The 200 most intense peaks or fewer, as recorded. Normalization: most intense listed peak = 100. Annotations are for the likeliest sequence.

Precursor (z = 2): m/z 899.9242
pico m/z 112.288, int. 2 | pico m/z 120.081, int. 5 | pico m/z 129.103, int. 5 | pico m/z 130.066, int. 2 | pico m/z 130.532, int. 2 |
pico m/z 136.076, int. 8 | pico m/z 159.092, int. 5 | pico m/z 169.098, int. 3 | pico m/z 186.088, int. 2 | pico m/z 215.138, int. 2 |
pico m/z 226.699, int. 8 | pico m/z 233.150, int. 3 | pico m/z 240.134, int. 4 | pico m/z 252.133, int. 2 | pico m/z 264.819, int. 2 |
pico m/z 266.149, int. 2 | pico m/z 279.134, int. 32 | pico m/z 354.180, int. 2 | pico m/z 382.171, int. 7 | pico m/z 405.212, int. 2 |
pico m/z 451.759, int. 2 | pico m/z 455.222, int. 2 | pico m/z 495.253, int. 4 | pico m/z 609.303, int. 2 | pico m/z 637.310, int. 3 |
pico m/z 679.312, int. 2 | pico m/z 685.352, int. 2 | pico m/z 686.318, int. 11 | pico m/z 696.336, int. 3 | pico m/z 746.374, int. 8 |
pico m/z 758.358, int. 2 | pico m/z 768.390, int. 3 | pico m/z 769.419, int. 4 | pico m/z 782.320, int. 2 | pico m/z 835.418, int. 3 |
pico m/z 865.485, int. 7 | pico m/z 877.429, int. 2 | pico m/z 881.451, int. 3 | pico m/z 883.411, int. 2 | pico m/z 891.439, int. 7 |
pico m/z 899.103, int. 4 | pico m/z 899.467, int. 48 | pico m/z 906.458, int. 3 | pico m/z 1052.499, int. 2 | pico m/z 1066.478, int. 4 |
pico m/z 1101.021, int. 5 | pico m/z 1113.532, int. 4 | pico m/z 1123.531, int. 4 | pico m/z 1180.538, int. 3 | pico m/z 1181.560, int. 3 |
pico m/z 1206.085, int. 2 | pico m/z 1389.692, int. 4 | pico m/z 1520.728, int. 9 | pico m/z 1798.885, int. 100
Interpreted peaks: 279.134 -> y2 +PY; 1113.532 -> y11; 169.098 -> b2 +AP; 266.149 -> b3 +P; 686.318 -> b6 +YQE; 1066.478 -> b9 +PPW; 1123.531 -> b10 +G; 1180.538 -> b11 +G; 1520.728 -> b15; 136.076 -> imm. Y; 159.092 -> imm. W
Interpretation: APPYQEPPWGGPATAPY (0.80); none of these (0.20)

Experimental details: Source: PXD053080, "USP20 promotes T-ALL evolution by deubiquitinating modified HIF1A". The sample was obtained from Homo sapiens. Sample conditions: material: cell lysate immunoprecipitate; genotype: USP20-Flag overexpression; treatment: anti-Flag (USP20-Flag) pull-down. The protease used was trypsin. The mass spectrometer used for acquisition was Orbitrap Exploris 480. Processing: isotope clusters collapsed and converted to charge 1; other peaks left as measured.